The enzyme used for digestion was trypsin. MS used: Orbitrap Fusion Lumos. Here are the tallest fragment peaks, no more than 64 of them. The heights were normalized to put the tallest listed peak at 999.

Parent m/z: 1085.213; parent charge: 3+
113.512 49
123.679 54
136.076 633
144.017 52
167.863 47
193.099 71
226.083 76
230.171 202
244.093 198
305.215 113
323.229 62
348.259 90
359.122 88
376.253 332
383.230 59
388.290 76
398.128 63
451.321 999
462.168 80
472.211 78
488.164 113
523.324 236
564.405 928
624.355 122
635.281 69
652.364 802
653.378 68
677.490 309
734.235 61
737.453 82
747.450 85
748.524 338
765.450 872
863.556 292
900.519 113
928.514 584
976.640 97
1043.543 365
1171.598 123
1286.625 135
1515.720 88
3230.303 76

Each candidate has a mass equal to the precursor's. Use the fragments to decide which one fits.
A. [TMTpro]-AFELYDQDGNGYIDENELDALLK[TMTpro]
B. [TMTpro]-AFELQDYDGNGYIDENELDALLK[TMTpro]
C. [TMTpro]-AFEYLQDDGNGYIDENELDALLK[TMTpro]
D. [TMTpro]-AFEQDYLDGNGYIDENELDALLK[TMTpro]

A fits best. In terms of matched b and y ions, the counts are 14 for A, 12 for B, 12 for C and 11 for D.

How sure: highly likely
Explained peaks: y1 = 451.32; y2 = 564.41; y3 = 677.49; y4 = 748.52; y5 = 863.56; y6 = 976.64; b1 = 376.25; b2 = 523.32; b3 = 652.36; b4 = 765.45; b5 = 928.51; b6 = 1043.54; b7 = 1171.60; b8 = 1286.63; a1 = 348.26; a4 = 737.45; a5 = 900.52; DQ internal = 244.09; DQD internal = 359.12; DENE internal = 488.16; imm Y = 136.08; whole tag = 305.22